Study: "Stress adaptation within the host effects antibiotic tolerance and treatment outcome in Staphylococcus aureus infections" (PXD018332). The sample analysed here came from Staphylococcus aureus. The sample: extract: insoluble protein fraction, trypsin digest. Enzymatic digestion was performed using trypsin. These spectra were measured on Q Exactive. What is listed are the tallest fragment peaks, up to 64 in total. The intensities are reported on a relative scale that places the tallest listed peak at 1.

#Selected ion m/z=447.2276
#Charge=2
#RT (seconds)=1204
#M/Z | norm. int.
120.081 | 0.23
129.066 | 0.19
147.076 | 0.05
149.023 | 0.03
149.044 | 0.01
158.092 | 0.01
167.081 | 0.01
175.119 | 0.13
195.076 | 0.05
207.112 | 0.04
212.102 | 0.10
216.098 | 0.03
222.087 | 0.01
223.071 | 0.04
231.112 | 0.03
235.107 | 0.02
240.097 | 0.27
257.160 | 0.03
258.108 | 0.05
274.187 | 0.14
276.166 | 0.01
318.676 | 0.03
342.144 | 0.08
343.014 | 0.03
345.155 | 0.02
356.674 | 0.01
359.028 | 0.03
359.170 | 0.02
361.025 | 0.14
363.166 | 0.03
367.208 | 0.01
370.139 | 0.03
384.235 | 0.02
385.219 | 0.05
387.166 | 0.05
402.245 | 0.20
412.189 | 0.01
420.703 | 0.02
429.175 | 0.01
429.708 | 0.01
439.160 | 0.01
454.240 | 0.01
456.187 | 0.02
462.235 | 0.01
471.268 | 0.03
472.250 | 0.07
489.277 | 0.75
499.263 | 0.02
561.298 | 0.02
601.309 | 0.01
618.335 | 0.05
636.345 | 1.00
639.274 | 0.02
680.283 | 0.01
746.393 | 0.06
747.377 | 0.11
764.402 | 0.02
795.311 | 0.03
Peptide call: EQFSQVR (confidence 99%)
Share of listed intensity explained: 76%
Cleavages seen: 6 of 6
Organism: Staphylococcus aureus
Observed mass: 892.441 Da
Residues the ladder does not order: none
What each peak is:
636.345	y5
489.277	y4
240.097	b2-H2O
120.081	imm. F
402.245	y3
274.187	y2
175.119	y1
747.377	y6-NH3
472.250	y4-NH3
746.393	y6-H2O
387.166	b3-H2O
385.219	y3-NH3
618.335	y5-H2O
258.108	b2
207.112	int. FS-CO
216.098	int. SQ
257.160	y2-NH3
318.676	y5++
363.166	int. QFS
471.268	y4-H2O
235.107	int. FS
384.235	y3-H2O
764.402	y6
345.155	int. QFS-H2O
462.235	int. FSQV
158.092	y1-NH3